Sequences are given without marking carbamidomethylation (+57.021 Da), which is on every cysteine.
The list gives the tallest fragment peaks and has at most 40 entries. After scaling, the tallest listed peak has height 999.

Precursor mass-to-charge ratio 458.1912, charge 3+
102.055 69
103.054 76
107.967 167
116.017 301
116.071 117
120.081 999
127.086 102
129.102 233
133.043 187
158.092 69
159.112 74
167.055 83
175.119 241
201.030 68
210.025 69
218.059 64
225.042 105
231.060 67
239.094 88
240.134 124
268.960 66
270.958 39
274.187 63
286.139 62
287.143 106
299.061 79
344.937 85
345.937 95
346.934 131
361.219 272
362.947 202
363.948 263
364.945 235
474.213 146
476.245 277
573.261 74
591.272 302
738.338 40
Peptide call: EKGCCFDDSVR
Estimated confidence: 99%
Error: -2.2 ppm | Matched intensity: 49% | Organism: Rattus norvegicus | Order not fixed by the main ion series: E1-C5
Explained peaks: y1 (175.119), y2 (274.187), y3 (361.219), y4 (476.245), y5 (591.272), y6 (738.338), y1-NH3 (158.092), y5-H2O (573.261), b2-H2O (240.134), a1 (102.055), internal GC (218.059), internal DD (231.060), imm F (120.081), imm C(cam) (133.043)

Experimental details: The origin of the sample is Rattus norvegicus. The digestion used trypsin.